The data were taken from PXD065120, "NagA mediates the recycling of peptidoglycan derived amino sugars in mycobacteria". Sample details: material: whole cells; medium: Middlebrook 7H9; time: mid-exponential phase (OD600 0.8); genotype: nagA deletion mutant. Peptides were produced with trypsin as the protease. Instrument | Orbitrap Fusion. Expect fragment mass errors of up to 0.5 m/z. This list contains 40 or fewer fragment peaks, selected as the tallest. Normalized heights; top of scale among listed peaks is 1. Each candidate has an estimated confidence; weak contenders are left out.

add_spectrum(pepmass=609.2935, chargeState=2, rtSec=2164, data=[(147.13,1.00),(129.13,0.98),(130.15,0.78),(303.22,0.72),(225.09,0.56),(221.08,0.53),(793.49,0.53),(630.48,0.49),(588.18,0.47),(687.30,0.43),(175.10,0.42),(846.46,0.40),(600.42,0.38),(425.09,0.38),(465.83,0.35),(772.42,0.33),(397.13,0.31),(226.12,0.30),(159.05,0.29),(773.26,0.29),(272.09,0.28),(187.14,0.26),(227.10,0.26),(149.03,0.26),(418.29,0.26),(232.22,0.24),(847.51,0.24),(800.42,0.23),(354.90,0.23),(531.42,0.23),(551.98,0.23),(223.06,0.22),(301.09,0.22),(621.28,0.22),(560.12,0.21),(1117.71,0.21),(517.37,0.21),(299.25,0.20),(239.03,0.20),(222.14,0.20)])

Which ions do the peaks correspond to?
{"y1 +K": 147.13, "y3 +GV": 303.22, "y4 +D": 418.29, "y5 +L": 531.42, "y6 +V": 630.48, "y7 +Y": 793.49, "y8++ +H": 465.83, "y10++ +GD": 551.98, "b4": 425.09, "b5 +Y": 588.18, "b6 +V": 687.30, "b7 +L": 800.42, "y1-H2O": 129.13, "a4 or y7++": 397.13, "parent-H2O++": 600.42}

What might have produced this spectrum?
DGDHYVLDGVK (99%)

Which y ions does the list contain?
y1, y3, y4, y5, y6, y7, y8 and y10.

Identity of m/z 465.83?
At m/z 465.83 the ion is y8++, which denotes the last 8 residues (HYVLDGVK), charge 2+.

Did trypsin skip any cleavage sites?
There are none.

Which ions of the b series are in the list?
b4, b5, b6 and b7.